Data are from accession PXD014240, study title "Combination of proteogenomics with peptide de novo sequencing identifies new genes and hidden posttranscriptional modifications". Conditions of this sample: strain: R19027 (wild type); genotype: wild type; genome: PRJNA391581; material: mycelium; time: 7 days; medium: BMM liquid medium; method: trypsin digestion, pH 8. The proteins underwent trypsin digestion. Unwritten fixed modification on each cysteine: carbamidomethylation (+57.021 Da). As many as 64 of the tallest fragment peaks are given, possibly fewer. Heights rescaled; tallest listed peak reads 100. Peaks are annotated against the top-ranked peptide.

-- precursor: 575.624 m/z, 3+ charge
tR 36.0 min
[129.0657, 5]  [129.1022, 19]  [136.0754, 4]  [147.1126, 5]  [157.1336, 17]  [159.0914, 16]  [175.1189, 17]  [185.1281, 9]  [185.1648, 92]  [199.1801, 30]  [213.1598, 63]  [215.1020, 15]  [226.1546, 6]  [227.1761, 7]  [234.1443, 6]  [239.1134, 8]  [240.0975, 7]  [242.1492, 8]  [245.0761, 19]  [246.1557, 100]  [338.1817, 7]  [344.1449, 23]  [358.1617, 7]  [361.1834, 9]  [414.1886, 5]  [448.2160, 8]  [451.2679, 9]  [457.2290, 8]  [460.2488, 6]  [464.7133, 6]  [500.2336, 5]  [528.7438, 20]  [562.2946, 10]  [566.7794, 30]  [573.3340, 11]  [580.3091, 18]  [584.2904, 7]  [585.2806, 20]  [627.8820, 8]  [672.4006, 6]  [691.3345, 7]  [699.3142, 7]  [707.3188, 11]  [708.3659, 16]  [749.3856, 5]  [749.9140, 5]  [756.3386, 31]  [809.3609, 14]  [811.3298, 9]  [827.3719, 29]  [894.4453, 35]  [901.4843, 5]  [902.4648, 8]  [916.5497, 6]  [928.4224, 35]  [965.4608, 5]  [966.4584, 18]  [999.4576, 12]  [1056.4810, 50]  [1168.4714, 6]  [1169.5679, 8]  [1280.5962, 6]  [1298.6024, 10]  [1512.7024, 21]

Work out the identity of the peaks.
y1: 175.1189
y2: 246.1557
y3: 361.1834
y4: 448.2160
y5: 585.2806
y6: 699.3142
y7: 756.3386
y8: 827.3719
y8++: 414.1886
y9: 928.4224
y9++: 464.7133
y10: 999.4576
y10++: 500.2336
y11: 1056.4810
y11++: 528.7438
y12: 1169.5679
y13: 1298.6024
y14++: 707.3188
y15: 1512.7024
b2: 213.1598
y8-H2O: 809.3609
y13-H2O: 1280.5962
a2: 185.1648
GA internal: 129.0657
VD internal: 215.1020
LGA internal: 242.1492
DE internal: 245.0761
VDE internal: 344.1449
DEL internal: 358.1617
LVDE internal: 457.2290

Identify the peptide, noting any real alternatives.
VLVDELGATAGNHSN(+0.98)AR (confidence 98%)

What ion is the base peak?
mz=246.1557; ion=y2; description=the last 2 residues (AR), charge 1+

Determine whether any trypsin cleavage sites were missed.
No site was missed.

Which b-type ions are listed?
b2.

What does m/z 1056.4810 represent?
m/z 1056.4810 is identified as y11, representing the last 11 residues (GATAGNHSNAR), charge 1+.